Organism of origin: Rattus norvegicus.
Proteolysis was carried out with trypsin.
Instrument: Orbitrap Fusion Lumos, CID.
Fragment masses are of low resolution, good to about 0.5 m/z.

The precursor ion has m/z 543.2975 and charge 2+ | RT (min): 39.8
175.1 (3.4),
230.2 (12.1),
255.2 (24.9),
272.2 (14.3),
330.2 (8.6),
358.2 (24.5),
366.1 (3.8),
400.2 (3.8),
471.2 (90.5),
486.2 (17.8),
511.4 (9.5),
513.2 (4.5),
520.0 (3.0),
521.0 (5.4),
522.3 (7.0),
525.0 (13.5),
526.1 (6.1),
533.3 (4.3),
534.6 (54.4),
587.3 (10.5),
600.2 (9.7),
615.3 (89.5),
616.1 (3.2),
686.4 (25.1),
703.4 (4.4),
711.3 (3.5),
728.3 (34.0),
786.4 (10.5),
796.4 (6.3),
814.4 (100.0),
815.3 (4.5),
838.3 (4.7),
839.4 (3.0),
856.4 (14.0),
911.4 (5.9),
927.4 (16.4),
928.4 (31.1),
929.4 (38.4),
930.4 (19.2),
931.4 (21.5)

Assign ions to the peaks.
y1	175.1
y2	272.2
y3	400.2
y4	471.2
y5	600.2
y6	728.3
b1	358.2
b2	486.2
b3	615.3
b4	686.4
b5	814.4
b6	911.4
y2-NH3	255.2
y6-NH3	711.3
b5-H2O	796.4
a1	330.2
a3	587.3
a5	786.4
prec-H2O^2	534.6
b5 isotope	815.3

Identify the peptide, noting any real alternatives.
[TMT6plex]-QQEAQPR - almost certain, 99%

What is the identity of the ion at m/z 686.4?
You are looking at b4 at m/z 686.4, which corresponds to the first 4 residues (QQEA), charge 1+.

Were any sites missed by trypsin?
None.